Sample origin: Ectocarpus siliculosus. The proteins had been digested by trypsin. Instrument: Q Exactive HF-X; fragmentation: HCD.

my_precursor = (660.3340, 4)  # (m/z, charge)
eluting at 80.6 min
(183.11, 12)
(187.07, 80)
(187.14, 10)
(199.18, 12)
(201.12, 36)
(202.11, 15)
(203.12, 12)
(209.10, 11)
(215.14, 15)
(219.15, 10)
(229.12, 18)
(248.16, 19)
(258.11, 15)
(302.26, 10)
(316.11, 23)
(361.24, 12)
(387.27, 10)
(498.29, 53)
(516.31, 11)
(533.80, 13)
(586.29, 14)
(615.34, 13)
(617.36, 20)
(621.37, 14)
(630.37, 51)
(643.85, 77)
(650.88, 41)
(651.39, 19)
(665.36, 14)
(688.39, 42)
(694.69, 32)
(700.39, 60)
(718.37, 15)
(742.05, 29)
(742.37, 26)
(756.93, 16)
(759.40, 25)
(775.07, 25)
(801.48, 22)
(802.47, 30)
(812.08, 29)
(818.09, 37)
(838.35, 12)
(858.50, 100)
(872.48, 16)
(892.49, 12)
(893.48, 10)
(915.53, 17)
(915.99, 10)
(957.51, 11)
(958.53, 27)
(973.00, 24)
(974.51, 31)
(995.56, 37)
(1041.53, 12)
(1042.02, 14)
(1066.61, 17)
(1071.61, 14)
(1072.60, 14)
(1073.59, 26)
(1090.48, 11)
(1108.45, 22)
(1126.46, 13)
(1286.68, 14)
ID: GEEVAAHDESTLLGYAHGLATEVLR
Confidence: 99%
Alternatives: none found
Modifications: none
Elemental formula: C114H180N32O40
Theoretical neutral mass: 2637.3035 Da
From protein: Uncharacterized protein (Esi_0024_0181, D8LJB3)
Residues: 209-233
Peak labels:
387.27: y3
516.31: y4
617.36: y5
688.39: y6
801.48: y7
858.50: y8
995.56: y9
498.29: y9++
1066.61: y10
533.80: y10++
615.34: y11++
1286.68: y12
643.85: y12++
700.39: y13++
756.93: y14++
973.00: y18++
1041.53: y19++
694.69: y19+++
718.37: y20+++
742.05: y21+++
775.07: y22+++
818.09: y23+++
187.07: b2
316.11: b3
1126.46: b11
1108.45: b11-H2O
187.14: internal TL-CO
201.12: internal EV-CO
209.10: internal AH
215.14: internal TL
229.12: internal EV